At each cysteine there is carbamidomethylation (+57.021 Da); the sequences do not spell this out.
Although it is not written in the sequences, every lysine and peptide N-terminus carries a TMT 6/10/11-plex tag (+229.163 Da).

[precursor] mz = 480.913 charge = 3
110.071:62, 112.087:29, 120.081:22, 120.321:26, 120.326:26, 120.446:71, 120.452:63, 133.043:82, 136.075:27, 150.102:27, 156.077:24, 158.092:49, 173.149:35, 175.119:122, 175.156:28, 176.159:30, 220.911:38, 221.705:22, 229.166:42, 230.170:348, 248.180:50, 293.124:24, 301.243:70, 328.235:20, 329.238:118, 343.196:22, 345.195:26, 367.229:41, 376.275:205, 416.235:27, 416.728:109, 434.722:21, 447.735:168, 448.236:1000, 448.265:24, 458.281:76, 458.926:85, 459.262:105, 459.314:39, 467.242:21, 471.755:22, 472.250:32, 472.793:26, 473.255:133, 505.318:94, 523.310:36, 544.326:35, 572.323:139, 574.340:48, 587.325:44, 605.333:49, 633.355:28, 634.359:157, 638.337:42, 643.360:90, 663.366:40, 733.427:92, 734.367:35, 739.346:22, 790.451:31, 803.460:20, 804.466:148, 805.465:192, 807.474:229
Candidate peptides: {"DQVACDM[+15.9949]K": 0.90}
Mods: oxidation on M7; Formula: C53[13C]8H103N13[15N]2O20S2; Share of listed intensity explained: 24%; Bonds covered: 7 of 7; Residues the ladder does not order: none
Ions assigned: 230.170 -> whole tag, 376.275 -> y1+, 572.323 -> b3+, 473.255 -> b2+, 643.360 -> b4+, 133.043 -> imm(C(cam)), 574.340 -> y3-CH4SO+, 638.337 -> y3+, 459.314 -> y2-CH4SO+, 523.310 -> y2+, 544.326 -> a3+, 734.367 -> y4-CH4SO+, 345.195 -> b1+

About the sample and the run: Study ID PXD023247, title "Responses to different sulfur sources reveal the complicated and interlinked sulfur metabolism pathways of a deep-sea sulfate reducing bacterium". In terms of species, the sample is from Oceanidesulfovibrio marinus. The digesting enzyme was trypsin. MS2 spectra: HCD, acquired on Q Exactive Plus.